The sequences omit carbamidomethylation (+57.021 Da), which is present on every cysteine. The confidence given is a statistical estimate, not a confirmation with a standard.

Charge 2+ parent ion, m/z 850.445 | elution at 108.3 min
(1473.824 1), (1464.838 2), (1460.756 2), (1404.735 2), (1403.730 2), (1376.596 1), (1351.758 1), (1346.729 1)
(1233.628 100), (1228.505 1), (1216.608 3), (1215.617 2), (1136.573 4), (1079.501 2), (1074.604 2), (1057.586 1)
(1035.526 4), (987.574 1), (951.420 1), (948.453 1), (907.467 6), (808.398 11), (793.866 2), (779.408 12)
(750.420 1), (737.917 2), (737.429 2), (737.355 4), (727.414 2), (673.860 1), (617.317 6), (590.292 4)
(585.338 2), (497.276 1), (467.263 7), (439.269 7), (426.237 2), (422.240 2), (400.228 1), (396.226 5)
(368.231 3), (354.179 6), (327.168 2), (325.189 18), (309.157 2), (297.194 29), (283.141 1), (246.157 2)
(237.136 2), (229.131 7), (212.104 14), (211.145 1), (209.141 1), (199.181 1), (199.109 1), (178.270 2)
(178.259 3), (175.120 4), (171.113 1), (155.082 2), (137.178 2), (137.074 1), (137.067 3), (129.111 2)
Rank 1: AAPGGIPTQVAFSQEAR (prob. 0.99)
Modified residues: none
Chemical formula: C74H118N22O24
Bond coverage: 13 of 16
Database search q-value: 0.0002
Protein: Dihydroxy-acid dehydratase (ilvD, Q2K9I7)
Residues: 380-396
Species: Rhizobium etli
Precursor neutral mass: 1698.875 Da
Stretches of unproven order: S13-E15
Peak labels: 1233.628: y_11 | 325.189: internal PGGI | 212.104: internal PGG | 779.408: y_15++ | 808.398: y_7 | 439.269: a_6 | 229.131: y_2-NH3 | 467.263: b_6 | 354.179: b_5 | 907.467: y_8 | 617.317: y_11++ | 590.292: y_5 | 737.355: y_6 | 1035.526: y_9 | 1136.573: y_10 | 175.120: y_1 | 1216.608: y_11-NH3 | 155.082: internal PG | 426.237: internal PTQV | 246.157: y_2 | 327.168: internal PTQ | 1215.617: y_11-H2O | 1460.756: y_14 | 422.240: internal PGGIP | 1404.735: y_13 isotope | 1403.730: y_13 | 309.157: internal PTQ-H2O | 283.141: internal APGG | 497.276: internal PTQVA | 211.145: internal IP | 199.109: internal PT | 673.860: y_12++ | 171.113: internal GI

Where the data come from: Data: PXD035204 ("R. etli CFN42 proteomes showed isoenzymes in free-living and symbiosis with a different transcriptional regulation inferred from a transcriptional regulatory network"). Sample from Rhizobium etli CFN 42. The sample: strain: CFN42; material: bacteroids from root nodules; setting: symbiosis with Phaseolus vulgaris; time: 18 days post-inoculation. Proteins were cut into peptides with trypsin. The measurements used LTQ as the mass spectrometer and HCD for fragmentation.